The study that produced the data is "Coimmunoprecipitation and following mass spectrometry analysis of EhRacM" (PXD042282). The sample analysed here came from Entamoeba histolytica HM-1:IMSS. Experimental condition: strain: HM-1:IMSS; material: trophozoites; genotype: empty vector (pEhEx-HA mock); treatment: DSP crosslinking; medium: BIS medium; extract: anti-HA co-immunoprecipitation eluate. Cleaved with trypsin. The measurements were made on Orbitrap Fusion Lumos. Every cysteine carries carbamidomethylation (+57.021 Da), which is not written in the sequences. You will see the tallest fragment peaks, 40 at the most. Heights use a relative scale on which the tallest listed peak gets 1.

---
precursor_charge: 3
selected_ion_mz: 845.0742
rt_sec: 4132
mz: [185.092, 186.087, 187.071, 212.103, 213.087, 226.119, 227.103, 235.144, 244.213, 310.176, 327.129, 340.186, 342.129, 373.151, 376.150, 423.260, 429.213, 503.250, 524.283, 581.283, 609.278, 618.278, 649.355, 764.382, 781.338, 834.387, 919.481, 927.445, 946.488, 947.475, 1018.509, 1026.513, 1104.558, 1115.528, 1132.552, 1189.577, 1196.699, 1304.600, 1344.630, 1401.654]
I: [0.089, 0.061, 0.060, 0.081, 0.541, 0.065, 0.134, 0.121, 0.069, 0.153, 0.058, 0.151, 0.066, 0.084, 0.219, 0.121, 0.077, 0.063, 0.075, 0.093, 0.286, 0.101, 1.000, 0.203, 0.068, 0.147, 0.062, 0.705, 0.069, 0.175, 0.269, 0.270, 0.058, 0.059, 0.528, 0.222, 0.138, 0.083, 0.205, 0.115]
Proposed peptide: GEWVHPQIANPDYVYDPELYK (confidence 0.99)
Formula: C119H165N27O35 | Monoisotopic mass: 2532.1961 Da | Precursor error: +1.8 ppm | Bond coverage: 15 of 20 | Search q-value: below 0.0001 | Precursor neutral mass: 2532.201 Da
What each peak is:
mz,ion
310.18,y2 +YK
423.26,y3 +L
649.36,y5 +PE
764.38,y6 +D
927.45,y7 +Y
1026.51,y8 +V
1189.58,y9 +Y
1304.60,y10 +D
1401.65,y11 +P
187.07,b2 +GE
373.15,b3 +W
609.28,b5 +VH
834.39,b7 +PQ
947.48,b8 +I
1018.51,b9 +A
1132.55,b10 +N
1344.63,b12 +PD
1115.53,b10-NH3
581.28,a5
919.48,a8
1104.56,a10
185.09,int(PD-CO)
186.09,int(AN)
212.10,int(NP)
213.09,int(PD)
226.12,int(PQ)
227.10,int(PE)
327.13,int(NPD)
340.19,int(PEL)
342.13,int(DPE)
376.15,int(PDY)
503.25,int(PELY)
524.28,int(PQIAN)